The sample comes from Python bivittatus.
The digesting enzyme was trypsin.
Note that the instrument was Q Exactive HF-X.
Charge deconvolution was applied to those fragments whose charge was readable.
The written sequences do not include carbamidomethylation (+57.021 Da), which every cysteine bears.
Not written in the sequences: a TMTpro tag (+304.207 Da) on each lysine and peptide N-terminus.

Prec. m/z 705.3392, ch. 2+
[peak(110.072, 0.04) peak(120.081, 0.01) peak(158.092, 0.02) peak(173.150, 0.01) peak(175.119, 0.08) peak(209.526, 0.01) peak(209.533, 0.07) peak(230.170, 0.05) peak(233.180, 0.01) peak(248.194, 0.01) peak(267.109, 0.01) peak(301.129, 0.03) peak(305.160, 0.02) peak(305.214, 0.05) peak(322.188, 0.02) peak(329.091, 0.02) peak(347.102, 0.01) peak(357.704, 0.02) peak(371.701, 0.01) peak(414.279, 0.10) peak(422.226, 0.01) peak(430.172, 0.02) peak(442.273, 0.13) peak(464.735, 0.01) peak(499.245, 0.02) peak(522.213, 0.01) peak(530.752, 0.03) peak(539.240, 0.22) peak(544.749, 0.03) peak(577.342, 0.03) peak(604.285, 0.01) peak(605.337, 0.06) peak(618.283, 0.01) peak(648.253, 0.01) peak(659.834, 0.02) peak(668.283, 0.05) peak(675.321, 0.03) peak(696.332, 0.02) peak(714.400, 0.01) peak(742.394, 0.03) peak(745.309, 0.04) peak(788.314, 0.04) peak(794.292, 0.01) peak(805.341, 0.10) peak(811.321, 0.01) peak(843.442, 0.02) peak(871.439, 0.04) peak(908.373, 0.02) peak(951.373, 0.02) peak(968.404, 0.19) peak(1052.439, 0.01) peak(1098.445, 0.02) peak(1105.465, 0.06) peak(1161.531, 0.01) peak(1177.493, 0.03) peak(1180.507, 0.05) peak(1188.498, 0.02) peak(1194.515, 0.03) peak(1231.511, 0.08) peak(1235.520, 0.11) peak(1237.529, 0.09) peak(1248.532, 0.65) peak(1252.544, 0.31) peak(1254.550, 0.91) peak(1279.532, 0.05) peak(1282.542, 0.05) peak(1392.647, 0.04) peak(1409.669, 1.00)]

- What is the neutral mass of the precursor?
  1408.664 Da, i.e. (m/z − 1.00728) × 2.

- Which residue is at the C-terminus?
  R = arginine.

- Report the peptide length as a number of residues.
  Peptide length = 8 residues.

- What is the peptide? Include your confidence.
  #1 HYHEGCFR (99%)

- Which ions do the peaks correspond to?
  y1 +R (175.119); y2 +F (322.188); y4 +GC (539.240); y5 +E (668.283); y6 +H (805.341); y7 +Y (968.404); b1 +H (442.273); b2 +Y (605.337); b3 +H (742.394); b4 +E (871.439); b5++ +G (464.735); b6++ +C (544.749); b7++ +F (618.283); y1-NH3 (158.092); y2-NH3 (305.160); y4-NH3 (522.213); y6-NH3 (788.314); y7-NH3 (951.373); a1 (414.279); a2 (577.342); a3 (714.400); a4 (843.442); precursor-H2O++ (696.332); precursor (1409.669); int. EGC-H2O (329.091); int. EGC (347.102); int. YHE (430.172); immonium H (110.072); immonium F (120.081); intact tag (305.214)

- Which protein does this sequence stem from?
  Four and a half LIM domains protein 3 (FHL3, A0A9F5IWJ6), residues 60 to 67.